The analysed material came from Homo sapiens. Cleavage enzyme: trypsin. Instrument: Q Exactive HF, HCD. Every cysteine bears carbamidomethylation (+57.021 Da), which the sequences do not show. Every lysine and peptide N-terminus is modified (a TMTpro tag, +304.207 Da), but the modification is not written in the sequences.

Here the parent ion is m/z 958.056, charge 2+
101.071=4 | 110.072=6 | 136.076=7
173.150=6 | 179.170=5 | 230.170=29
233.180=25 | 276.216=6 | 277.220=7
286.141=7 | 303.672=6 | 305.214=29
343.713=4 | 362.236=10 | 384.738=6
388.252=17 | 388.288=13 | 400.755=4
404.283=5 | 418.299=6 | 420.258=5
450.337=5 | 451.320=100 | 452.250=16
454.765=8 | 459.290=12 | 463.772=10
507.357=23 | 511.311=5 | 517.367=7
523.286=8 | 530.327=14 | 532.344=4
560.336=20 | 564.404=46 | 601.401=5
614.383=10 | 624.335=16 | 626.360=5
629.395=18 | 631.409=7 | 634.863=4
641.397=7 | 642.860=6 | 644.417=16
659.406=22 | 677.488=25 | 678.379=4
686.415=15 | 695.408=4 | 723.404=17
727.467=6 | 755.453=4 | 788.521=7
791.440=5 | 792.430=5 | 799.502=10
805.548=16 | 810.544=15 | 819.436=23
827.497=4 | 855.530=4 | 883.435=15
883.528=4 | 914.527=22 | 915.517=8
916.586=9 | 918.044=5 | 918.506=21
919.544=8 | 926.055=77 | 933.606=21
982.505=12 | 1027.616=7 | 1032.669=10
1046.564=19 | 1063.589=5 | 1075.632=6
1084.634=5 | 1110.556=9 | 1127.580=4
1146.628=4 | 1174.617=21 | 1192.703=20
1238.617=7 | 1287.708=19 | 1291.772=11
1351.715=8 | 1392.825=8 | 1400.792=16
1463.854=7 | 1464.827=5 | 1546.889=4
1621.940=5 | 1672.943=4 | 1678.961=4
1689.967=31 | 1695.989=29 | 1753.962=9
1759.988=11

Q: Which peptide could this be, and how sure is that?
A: M[+15.9949]ATVCVQQLLK
Estimated probability: 0.99

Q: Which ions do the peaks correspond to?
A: immonium Q 101.071, cleaved tag 305.214, y1 451.320, b1 452.250, b2-64 459.290, b2 523.286, b3-64 560.336, y2 564.404, b3 624.335, b4-64 659.406, y3 677.488, a4 695.408, b4 723.404, y4-17 788.521, y4 805.548, b5-64 819.436, b5 883.435, y5-17 916.586, b6-64 918.506, prec-64^2 926.055, y5 933.606, b6 982.505, y6 1032.669, b7-64 1046.564, b7 1110.556, b8-64 1174.617, y7 1192.703, b8 1238.617, b9-64 1287.708, y8 1291.772, b9 1351.715, y9 1392.825, b10-64 1400.792, y10 1463.854

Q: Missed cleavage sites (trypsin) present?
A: None present.

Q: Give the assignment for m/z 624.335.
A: m/z 624.335 is due to b3, that is, the first 3 residues (MAT), charge 1+.